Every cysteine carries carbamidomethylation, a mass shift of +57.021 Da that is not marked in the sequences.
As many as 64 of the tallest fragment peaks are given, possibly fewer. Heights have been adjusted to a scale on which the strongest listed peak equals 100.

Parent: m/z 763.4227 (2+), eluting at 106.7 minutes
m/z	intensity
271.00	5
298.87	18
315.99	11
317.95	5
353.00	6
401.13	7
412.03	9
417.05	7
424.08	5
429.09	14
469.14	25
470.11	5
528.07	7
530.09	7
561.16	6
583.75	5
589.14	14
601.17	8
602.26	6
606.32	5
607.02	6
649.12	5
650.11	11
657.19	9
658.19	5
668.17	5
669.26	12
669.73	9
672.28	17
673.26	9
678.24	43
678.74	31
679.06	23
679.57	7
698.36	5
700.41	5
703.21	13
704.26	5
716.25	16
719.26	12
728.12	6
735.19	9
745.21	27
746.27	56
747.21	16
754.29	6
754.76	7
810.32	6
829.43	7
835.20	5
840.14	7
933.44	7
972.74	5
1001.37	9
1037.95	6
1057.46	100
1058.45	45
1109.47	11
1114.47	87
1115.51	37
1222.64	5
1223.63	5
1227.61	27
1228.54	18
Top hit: AVQLGPMLDAILER
How sure: confident, 99%
Next best: nothing close
Formula: C67H116N18O20S; Matched intensity: 53%; Cleavages seen: 10 of 13
Peak annotations:
271.00	5	a3
298.87	18	n/a
315.99	11	n/a
317.95	5	n/a
353.00	6	n/a
401.13	7	n/a
412.03	9	b4
417.05	7	y3
424.08	5	n/a
429.09	14	n/a
469.14	25	b5
470.11	5	b5 M+1
528.07	7	n/a
530.09	7	y4
561.16	6	n/a
583.75	5	n/a
589.14	14	n/a
601.17	8	y5
602.26	6	n/a
606.32	5	n/a
607.02	6	n/a
649.12	5	n/a
650.11	11	n/a
657.19	9	n/a
658.19	5	n/a
668.17	5	n/a
669.26	12	a7 or y12-H2O^2
669.73	9	n/a
672.28	17	n/a
673.26	9	n/a
678.24	43	y12^2
678.74	31	n/a
679.06	23	n/a
679.57	7	n/a
698.36	5	y6-H2O
700.41	5	n/a
703.21	13	n/a
704.26	5	n/a
716.25	16	y6
719.26	12	n/a
728.12	6	n/a
735.19	9	n/a
745.21	27	n/a
746.27	56	n/a
747.21	16	n/a
754.29	6	prec-H2O^2
754.76	7	n/a
810.32	6	b8
829.43	7	y7
835.20	5	n/a
840.14	7	n/a
933.44	7	n/a
972.74	5	n/a
1001.37	9	n/a
1037.95	6	n/a
1057.46	100	y9
1058.45	45	y9 M+1
1109.47	11	b11
1114.47	87	y10
1115.51	37	y10 M+1
1222.64	5	b12
1223.63	5	b12 M+1
1227.61	27	y11
1228.54	18	y11 M+1

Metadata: Derived from Rhizobium cf. leguminosarum. Sample details: material: whole cell lysate; treatment: sulfoquinovose. Digestion was done with trypsin. Fragmentation was carried out by CID, with LTQ Orbitrap Elite as the instrument. Fragment tolerance: 0.5 m/z.